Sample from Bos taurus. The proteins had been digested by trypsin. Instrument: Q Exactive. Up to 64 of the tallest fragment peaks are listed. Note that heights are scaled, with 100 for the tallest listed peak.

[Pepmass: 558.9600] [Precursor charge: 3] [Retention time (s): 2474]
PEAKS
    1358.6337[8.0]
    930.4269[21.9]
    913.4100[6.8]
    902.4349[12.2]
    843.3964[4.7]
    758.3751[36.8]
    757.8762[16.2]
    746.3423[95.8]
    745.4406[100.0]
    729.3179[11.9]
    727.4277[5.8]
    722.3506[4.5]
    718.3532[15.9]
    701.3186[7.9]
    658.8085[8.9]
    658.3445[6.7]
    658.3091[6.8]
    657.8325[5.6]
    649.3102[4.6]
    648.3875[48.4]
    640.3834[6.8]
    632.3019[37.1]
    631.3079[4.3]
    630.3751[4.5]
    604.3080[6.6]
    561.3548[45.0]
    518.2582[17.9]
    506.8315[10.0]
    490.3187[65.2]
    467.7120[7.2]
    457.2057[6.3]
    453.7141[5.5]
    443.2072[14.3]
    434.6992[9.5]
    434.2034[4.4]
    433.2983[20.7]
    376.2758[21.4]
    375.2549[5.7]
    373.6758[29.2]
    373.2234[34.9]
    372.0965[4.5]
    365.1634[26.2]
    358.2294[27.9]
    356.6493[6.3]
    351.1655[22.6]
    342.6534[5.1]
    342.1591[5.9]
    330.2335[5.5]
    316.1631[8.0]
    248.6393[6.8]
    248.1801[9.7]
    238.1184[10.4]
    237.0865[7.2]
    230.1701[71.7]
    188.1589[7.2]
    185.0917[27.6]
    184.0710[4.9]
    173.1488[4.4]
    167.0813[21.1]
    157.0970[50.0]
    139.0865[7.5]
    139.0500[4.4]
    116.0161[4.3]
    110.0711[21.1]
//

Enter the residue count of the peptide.
Residues: 12.

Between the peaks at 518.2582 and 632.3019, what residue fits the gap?
Taking the difference yields 114.0437, in agreement with asparagine (N), residue mass 114.0429.

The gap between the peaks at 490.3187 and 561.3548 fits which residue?
The match is alanine (A): gap 71.0361, residue mass 71.0371.

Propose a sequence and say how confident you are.
(tmt)-QC(cam)NNPSPSAGGK(tmt) (0.99)

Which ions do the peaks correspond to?
376.28 y1 | 433.30 y2 | 490.32 y3 | 561.35 y4 | 648.39 y5 | 745.44 y6 | 373.22 y6++ | 358.23 b1 | 518.26 b2 | 632.30 b3 | 746.34 b4 | 843.40 b5 | 930.43 b6 | 630.38 y5-H2O | 727.43 y6-H2O | 729.32 b4-NH3 | 913.41 b6-NH3 | 330.23 a1 | 604.31 a3 | 718.35 a4 | 902.43 a6 | 157.10 PS-CO internal | 167.08 PS-H2O internal | 185.09 PS internal | 230.17 cleaved tag